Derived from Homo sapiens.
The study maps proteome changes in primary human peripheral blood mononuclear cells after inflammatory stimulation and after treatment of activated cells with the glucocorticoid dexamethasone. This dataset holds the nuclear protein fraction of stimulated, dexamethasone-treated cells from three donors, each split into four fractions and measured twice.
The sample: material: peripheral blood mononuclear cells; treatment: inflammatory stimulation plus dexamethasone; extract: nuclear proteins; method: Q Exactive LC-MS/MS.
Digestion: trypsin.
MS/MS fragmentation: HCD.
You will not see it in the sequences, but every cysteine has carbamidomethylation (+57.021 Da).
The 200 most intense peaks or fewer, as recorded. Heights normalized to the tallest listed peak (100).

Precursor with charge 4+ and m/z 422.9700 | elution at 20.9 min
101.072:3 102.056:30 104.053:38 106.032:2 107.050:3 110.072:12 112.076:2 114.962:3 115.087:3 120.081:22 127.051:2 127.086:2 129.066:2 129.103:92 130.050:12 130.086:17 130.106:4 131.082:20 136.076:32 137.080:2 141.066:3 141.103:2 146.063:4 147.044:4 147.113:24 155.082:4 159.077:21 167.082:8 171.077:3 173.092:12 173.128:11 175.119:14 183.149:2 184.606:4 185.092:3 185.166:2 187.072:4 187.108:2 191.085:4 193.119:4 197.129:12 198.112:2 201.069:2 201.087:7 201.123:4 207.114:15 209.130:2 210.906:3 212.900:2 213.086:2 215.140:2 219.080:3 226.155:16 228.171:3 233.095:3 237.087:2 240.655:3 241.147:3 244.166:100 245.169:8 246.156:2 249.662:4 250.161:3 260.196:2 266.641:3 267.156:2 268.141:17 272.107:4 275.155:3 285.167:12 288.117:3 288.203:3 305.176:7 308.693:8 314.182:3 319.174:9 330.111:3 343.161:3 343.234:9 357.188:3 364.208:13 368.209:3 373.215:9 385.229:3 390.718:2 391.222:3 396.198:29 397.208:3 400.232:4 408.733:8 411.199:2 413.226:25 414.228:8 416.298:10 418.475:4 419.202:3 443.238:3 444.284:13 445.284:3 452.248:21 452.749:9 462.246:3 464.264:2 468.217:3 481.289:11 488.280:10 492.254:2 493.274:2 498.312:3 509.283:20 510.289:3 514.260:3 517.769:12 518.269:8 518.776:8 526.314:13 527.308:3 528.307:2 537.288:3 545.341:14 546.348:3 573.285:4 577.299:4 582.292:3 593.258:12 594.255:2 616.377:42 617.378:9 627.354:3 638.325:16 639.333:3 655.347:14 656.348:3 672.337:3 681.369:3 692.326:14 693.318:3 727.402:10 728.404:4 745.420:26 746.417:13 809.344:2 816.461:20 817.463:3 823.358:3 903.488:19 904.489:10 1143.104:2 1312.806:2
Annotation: a(1) at 101.072, Imm-E at 102.056, Imm-M at 104.053, y(1)-H2O at 129.103, y(1)-NH3 at 130.086, y(1)-H2O isotope at 130.106, int(SA-CO) at 131.082, int(SA-H2O) at 141.066, y(1) at 147.113, int(SA) at 159.077, int(AE-CO) at 173.092, int(MS-CO) at 191.085, b(3)-H2O 2+ at 198.112, int(MS-H2O) at 201.069, int(AE) at 201.087, b(3) 2+ at 207.114, int(MS) at 219.080, y(2) at 260.196, b(2)-H2O at 267.156, b(2)-NH3 at 268.141, b(2) at 285.167, int(SAE) at 288.117, y(5) 2+ at 308.693, b(5)-H2O 2+ at 319.174, int(AER) at 357.188, y(6)-H2O 2+ at 364.208, y(6) 2+ at 373.215, a(3) at 385.229, b(3)-NH3 at 396.198, y(7) 2+ at 408.733, b(3) at 413.226, b(3) isotope at 414.228, y(3) at 416.298, prec-H2O 4+ at 418.475, y(8)-H2O 2+ at 443.238, y(8) 2+ at 452.248, y(8) 2+ isotope at 452.749, a(4) at 498.312, b(4)-NH3 at 509.283, b(4)-NH3 isotope at 510.289, y(9) 2+ at 517.769, y(9) 2+ isotope at 518.269, b(4) at 526.314, y(4) at 545.341, y(4) isotope at 546.348, y(10)-H2O 2+ at 573.285, y(10) 2+ at 582.292, y(5) at 616.377, y(5) isotope at 617.378, a(5) at 627.354, b(5)-NH3 at 638.325, b(5)-NH3 isotope at 639.333, b(5) at 655.347, b(5) isotope at 656.348, y(6) at 745.420, y(6) isotope at 746.417, y(7) at 816.461, y(7) isotope at 817.463, y(8) at 903.488, y(8) isotope at 904.489
Leading candidate: QRQLEMSAEAERLK, 90%
Mods: none; Error: -9.8 ppm; Share of listed intensity explained: 59%; Precursor neutral mass: 1687.851 Da; Order not fixed by the main ion series: Q1-R2